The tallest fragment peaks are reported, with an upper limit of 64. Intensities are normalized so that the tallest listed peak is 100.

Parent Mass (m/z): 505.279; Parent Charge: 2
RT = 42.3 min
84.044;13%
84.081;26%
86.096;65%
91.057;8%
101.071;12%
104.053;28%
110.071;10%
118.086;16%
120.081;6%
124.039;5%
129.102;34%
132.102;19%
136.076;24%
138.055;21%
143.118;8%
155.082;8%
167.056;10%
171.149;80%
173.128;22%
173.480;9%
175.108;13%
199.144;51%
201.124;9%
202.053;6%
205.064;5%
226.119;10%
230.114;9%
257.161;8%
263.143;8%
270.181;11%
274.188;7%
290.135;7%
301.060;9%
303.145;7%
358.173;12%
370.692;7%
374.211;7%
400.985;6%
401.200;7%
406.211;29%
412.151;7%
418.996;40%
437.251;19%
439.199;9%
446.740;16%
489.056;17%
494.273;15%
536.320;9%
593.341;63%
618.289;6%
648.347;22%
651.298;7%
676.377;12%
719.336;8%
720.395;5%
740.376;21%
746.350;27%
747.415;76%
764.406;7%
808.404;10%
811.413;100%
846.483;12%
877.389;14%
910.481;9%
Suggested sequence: VVAM(ox)GVYRV [99%]
PTMs: oxidation on M4
Theoretical neutral mass: 1008.5426 Da
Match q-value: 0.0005
Observed mass: 1008.543 Da
Fragment assignments:
y1: 118.086
y2: 274.188
y3: 437.251
y4: 536.320
y5: 593.341
y6: 740.376
y6²⁺: 370.692
y7: 811.413
y7²⁺: 406.211
y8: 910.481
b2: 199.144
b3: 270.181
b8²⁺: 446.740
y2-NH3: 257.161
y6-CH4SO: 676.377
y7-CH4SO: 747.415
y7-CH4SO²⁺: 374.211
y8-CH4SO: 846.483
a2: 171.149
M(ox)G internal: 205.064
imm M: 104.053
imm Y: 136.076

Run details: The sample is from Homo sapiens. The sample: run type: fraction series; strain: SK-N-MC expressing HLA-A*02:01; material: cells; health: Ewing sarcoma; treatment: interferon gamma; dose: 100 IU/mL; time: 24 h; extract: HLA class I peptides (bb7.2 immunoprecipitation); fraction: 10. These are peptides measured without any protease digest. Measured on Orbitrap Fusion (HCD).